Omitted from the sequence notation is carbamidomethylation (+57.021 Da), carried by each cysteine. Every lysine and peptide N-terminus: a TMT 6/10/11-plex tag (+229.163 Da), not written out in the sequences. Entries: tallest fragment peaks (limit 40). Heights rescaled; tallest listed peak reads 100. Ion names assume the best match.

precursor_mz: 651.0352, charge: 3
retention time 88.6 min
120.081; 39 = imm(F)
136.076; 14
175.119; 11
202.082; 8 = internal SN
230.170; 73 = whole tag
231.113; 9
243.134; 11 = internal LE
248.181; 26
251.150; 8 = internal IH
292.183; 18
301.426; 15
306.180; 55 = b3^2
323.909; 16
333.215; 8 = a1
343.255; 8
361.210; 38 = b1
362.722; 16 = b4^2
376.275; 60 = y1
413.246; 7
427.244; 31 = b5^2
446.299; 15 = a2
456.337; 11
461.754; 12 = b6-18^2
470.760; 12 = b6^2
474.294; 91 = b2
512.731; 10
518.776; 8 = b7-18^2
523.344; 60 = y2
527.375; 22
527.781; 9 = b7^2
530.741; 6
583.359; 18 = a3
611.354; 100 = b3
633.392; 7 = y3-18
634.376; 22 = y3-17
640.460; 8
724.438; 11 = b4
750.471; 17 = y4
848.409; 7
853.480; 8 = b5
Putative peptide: MIHLESNFVQFK [99%]
Theoretical neutral mass: 1950.0803 Da
Error: +1.8 ppm
Intensity explained: 80%
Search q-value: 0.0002
From protein: Trafficking protein particle complex subunit 10 (Trappc10, Q3TLI0)
Location: 58-69
Measured neutral mass: 1950.084 Da

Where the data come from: Biological source: Mus musculus. Sample details: run type: fraction series; material: hippocampus; time: 12 months of age; extract: RIPA-insoluble fraction (8 M urea, 2% SDS); tmt mix: wild type and N40K transgenic; fraction: 30. Proteins were digested with trypsin. Run on Q Exactive HF, fragmented with HCD.